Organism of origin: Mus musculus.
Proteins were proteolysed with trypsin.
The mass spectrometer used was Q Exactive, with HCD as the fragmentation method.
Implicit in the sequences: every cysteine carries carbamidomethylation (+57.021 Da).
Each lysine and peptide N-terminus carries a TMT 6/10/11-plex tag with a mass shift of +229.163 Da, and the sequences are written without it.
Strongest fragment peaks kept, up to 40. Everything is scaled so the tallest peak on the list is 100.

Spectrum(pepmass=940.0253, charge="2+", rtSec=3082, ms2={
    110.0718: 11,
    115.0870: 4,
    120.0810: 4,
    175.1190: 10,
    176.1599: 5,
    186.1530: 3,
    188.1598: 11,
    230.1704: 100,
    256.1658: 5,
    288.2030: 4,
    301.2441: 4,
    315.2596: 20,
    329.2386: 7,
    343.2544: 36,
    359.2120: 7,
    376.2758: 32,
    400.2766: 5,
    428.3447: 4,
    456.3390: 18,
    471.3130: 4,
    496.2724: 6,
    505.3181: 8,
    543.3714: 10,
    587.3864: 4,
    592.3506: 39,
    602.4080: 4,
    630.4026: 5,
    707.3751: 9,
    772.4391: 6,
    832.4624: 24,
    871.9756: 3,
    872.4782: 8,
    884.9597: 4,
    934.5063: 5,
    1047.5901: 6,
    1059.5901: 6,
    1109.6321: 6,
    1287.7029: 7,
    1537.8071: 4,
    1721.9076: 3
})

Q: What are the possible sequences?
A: LLSSSDLNIDSEK
Estimated probability: 99%

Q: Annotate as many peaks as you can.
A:
| m/z | ion |
|---|---|
| 230.1704 | intact tag |
| 315.2596 | a1 |
| 343.2544 | b1 |
| 376.2758 | y1 |
| 428.3447 | a2 |
| 456.3390 | b2 |
| 505.3181 | y2 |
| 543.3714 | b3 |
| 592.3506 | y3 |
| 602.4080 | a4 |
| 630.4026 | b4 |
| 707.3751 | y4 |
| 832.4624 | b6 |
| 934.5063 | y6 |
| 1047.5901 | y7 |
| 1059.5901 | b8 |
| 1287.7029 | b10 |

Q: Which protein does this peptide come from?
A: Kelch-like protein 8 (Klhl8, P59280), residues 225 to 237.

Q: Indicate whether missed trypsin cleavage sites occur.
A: No.

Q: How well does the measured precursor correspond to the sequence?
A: m/z (calc) = 940.0249; error = +0.5 ppm.